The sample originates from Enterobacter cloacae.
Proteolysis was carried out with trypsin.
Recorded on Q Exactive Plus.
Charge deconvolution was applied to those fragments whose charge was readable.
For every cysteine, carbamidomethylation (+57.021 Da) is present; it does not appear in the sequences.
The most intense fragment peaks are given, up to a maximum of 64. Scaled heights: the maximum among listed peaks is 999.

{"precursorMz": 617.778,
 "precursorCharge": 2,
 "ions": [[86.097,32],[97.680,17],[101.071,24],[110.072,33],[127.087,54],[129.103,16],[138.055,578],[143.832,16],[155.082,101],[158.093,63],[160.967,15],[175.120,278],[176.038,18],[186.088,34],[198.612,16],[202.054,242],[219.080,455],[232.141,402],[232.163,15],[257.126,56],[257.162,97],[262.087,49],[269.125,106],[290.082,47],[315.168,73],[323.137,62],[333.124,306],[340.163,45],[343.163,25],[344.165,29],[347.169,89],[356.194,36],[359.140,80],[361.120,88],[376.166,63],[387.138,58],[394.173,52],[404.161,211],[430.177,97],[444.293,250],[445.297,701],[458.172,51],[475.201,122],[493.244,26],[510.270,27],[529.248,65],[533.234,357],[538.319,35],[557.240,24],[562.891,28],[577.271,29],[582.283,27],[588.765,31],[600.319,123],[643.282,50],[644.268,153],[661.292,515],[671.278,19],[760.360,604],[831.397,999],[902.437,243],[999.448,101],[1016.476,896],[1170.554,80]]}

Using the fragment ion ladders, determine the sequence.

The precursor at m/z 617.778, charge 2+, has a neutral mass of 1233.541 Da.

y series, C-terminal end first, starting from the mass of water plus a proton (19.018):
y1 175.120: +156.102 = R
y2 232.141: +57.021 = G
y3 347.169: +115.028 = D
y(n) 533.234: +186.065 = a gap consistent with W, or A + D, or E + G
y(n) 661.292: +128.058 = Q
y(n) 760.360: +99.068 = V
y(n) 831.397: +71.037 = A
y(n) 902.437: +71.040 = A
y(n) 1016.476: +114.039 = N
Remaining mass between the last y ion and MH+: 218.07 = a gap consistent with A + M(+15.99), or M + S

b-ion series, N-terminus onward, starting at 1.007 (a proton):
b2 219.080: +218.073 = a gap consistent with A + M(+15.99), or M + S
b3 333.124: +114.044 = N
b4 404.161: +71.037 = A
b5 475.201: +71.040 = A

So far the sequence reads <218.073>NAAVQ<186.065>DGR, with masses in place of the unread parts.

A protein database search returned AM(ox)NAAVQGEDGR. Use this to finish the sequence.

218.073: AM(ox), 218.073 by calculation
186.065: GE, 186.064 by calculation
The whole peptide comes to 1233.541 Da, against 1233.541 measured.

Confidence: confident, 99%
Assigned peaks: 831.40 -> y8, 1016.48 -> y10, 760.36 -> y7, 661.29 -> y6, 219.08 -> b2, 232.14 -> y2, 533.23 -> y5, 333.12 -> b3, 175.12 -> y1, 902.44 -> y9, 404.16 -> b4, 644.27 -> y6-NH3, 475.20 -> b5, 269.13 -> b3-CH4SO, 999.45 -> y10-NH3, 155.08 -> b2-CH4SO, 347.17 -> y3, 376.17 -> a4, 158.09 -> y1-NH3, 387.14 -> b4-NH3, 257.13 -> internal-NAA, 458.17 -> b5-NH3, 643.28 -> y6-H2O, 262.09 -> internal-M(ox)N, 340.16 -> b4-CH4SO, 356.19 -> internal-NAAV, 186.09 -> internal-NA, 510.27 -> b6-CH4SO, 557.24 -> b6-NH3, 101.07 -> immonium Q